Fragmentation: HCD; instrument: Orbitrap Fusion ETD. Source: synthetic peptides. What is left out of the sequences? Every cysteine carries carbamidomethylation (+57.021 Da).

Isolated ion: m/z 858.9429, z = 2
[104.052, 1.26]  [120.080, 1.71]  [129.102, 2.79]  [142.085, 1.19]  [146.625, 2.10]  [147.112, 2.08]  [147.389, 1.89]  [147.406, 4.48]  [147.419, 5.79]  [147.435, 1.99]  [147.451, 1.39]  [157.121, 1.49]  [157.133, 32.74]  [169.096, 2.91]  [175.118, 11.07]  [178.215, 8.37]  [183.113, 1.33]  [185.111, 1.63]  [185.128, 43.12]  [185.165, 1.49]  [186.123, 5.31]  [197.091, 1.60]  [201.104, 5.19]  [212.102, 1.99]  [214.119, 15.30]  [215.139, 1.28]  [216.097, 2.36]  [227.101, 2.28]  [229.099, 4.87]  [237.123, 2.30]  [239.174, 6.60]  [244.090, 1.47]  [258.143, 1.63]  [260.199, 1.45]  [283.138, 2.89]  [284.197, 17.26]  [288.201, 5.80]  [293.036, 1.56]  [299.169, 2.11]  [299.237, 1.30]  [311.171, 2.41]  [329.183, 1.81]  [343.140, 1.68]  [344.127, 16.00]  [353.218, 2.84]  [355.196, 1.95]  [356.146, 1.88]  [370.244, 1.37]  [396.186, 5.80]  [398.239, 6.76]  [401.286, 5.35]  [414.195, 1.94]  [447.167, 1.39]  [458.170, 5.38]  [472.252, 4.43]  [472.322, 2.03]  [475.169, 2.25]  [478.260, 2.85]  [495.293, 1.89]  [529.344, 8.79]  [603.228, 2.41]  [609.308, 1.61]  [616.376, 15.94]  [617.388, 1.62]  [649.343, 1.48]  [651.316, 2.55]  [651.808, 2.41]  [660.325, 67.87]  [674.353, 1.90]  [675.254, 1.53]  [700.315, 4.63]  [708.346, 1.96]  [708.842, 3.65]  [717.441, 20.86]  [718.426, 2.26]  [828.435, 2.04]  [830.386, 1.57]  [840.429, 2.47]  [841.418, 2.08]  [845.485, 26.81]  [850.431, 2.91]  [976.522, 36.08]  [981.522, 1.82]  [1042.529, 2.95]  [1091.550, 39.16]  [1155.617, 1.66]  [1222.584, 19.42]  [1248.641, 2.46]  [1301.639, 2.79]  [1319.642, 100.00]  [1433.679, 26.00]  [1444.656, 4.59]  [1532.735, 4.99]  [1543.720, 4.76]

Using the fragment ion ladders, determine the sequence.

From precursor m/z 858.9429 and charge 2+, the neutral mass comes to 1715.871 Da.

The y-ion series, read from the C-terminus, with a start of 19.018 (water plus a proton):
y1 175.118: +156.100 = R
y2 288.201: +113.083 = L/I
y3 401.286: +113.085 = L/I
y4 472.322: +71.036 = A
y5 529.344: +57.022 = G
y6 616.376: +87.032 = S
y8 845.485: +229.109 = a gap, perhaps Q + T
y9 976.522: +131.037 = M
y10 1091.550: +115.028 = D
y11 1222.584: +131.034 = M
y12 1319.642: +97.058 = P
y13 1433.679: +114.037 = N
Last y ion to MH+: 283.20 = a stretch that the mass alone does not identify

b series | from N-terminus | start H+ (1.007):
b2 185.128: +184.121 = a gap, perhaps A + L/I
b3 284.197: +99.069 = V
b4 398.239: +114.042 = N
b5 495.293: +97.054 = P

Result: [184.121]VNPMDM[229.109]SGALLR, incomplete where a mass is shown. Each L may be isoleucine.

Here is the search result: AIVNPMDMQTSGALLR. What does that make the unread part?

AI accounts for the 184.121 gap (calc. 184.121).
QT accounts for the 229.109 gap (calc. 229.106).
Whole peptide: calculated 1715.870 Da, measured 1715.871.

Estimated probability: 99%
Assigned peaks: 175.118 y1; 288.201 y2; 401.286 y3; 472.322 y4; 529.344 y5; 616.376 y6; 845.485 y8; 976.522 y9; 1091.550 y10; 1222.584 y11; 1319.642 y12; 660.325 y12++; 1433.679 y13; 185.128 b2; 284.197 b3; 398.239 b4; 495.293 b5; 1301.639 y12-H2O; 651.316 y12-H2O++; 651.808 y12-NH3++; 708.346 y13-H2O++; 478.260 b5-NH3; 609.308 b6-NH3; 157.133 a2; 370.244 a4; 850.431 precursor-NH3++; 186.123 int(VN-CO); 201.104 int(PM-CO); 212.102 int(NP); 214.119 int(VN); 216.097 int(SGA); 229.099 int(PM); 311.171 int(VNP); 329.183 int(SGAL); 343.140 int(NPM); 344.127 int(PMD); 458.170 int(NPMD); 475.169 int(PMDM); 603.228 int(PMDMQ); 104.052 immonium M; 617.388 y6 iso1